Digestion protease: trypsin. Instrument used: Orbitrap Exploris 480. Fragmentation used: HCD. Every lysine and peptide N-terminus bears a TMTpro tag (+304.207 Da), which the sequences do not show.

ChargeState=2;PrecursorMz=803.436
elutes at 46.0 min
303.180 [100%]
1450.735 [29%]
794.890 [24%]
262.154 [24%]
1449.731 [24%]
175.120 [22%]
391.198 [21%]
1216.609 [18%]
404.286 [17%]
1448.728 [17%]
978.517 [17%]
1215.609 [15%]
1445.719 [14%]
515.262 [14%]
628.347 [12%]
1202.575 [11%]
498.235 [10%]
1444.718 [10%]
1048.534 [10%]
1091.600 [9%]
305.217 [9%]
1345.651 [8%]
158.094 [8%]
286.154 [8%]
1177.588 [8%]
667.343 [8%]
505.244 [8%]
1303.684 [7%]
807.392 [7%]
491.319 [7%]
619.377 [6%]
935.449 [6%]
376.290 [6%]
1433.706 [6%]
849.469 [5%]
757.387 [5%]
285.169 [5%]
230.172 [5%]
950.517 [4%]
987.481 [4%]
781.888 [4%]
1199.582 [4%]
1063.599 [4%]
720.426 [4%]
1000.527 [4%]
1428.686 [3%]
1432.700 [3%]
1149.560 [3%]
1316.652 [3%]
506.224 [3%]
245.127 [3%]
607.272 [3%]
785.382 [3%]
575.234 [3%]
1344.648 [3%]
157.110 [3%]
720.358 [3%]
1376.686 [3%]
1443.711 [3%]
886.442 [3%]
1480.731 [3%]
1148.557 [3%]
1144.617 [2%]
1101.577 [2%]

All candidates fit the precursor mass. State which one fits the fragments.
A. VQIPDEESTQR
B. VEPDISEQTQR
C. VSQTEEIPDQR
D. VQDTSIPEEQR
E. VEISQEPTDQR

(C)

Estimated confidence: 0.90
Peak identities: 175.120 -> y1 | 303.180 -> y2 | 515.262 -> y4 | 628.347 -> y5 | 757.387 -> y6 | 886.442 -> y7 | 987.481 -> y8 | 1202.575 -> y10 | 404.286 -> b1 | 491.319 -> b2 | 619.377 -> b3 | 720.426 -> b4 | 849.469 -> b5 | 978.517 -> b6 | 1091.600 -> b7 | 1303.684 -> b9 | 157.110 -> y1-H2O | 158.094 -> y1-NH3 | 285.169 -> y2-H2O | 286.154 -> y2-NH3 | 498.235 -> y4-NH3 | 376.290 -> a1 | 950.517 -> a6 | 1063.599 -> a7 | 305.217 -> cleaved tag